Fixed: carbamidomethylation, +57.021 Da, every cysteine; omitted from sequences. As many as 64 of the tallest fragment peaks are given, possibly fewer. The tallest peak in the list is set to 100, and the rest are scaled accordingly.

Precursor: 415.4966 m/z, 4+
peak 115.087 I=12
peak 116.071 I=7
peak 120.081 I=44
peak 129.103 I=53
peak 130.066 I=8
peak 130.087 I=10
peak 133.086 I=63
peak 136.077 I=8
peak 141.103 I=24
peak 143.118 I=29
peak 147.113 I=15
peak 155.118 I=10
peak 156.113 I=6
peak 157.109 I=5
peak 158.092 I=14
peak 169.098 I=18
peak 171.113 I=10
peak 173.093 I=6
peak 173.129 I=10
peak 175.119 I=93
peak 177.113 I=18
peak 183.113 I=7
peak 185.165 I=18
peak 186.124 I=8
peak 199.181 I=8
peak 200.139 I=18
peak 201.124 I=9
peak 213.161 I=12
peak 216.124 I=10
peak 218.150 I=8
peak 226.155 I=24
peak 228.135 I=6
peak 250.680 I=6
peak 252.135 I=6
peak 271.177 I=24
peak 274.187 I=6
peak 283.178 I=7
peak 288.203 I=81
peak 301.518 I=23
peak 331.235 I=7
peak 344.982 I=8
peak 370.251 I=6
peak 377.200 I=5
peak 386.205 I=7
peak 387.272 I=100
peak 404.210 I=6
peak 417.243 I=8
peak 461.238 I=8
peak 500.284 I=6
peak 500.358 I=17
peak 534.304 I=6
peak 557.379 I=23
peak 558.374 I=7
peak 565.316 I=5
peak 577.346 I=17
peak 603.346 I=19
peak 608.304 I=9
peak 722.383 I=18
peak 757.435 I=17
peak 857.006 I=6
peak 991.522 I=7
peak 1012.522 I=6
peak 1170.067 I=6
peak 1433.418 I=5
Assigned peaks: 175.119 is y1+ +R; 288.203 is y2+ +L; 387.272 is y3+ +V; 500.358 is y4+ +L; 250.680 is y4++; 557.379 is y5+ +G; 404.210 is b4+; 608.304 is b6+ +FG; 157.109 is y1-H2O+; 158.092 is y1-NH3+; 271.177 is y2-NH3+; 386.205 is b4-H2O+; 141.103 is internal PA-CO; 143.118 is internal GL-CO; 169.098 is internal PA; 171.113 is internal GL; 173.093 is internal AT; 185.165 is internal LV-CO; 213.161 is internal LV; 226.155 is internal PK; 283.178 is internal GPK; 120.081 is imm(F)
Rank 1: KSTSFGPKPATGLVLR
Confidence in the match: 90%
Not ruled out: none
Formula: C75H127N21O21
Calculated monoisotopic mass: 1657.9515 Da
Error: +3.5 ppm
Intensity explained: 54%
Bond coverage: 7 of 15
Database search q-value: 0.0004
Protein: DUF1015 domain-containing protein (OGH68_07740, A0ABY6I6K4)
Precursor neutral mass: 1657.957 Da
Order taken from the database: K1-S4, F5-G6, P7-T11

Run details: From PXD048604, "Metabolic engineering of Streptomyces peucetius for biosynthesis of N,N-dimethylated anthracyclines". Sample: Streptomyces peucetius subsp. caesius. Proteolytic enzyme: trypsin. The spectra come from Q Exactive HF, and fragmentation was by HCD.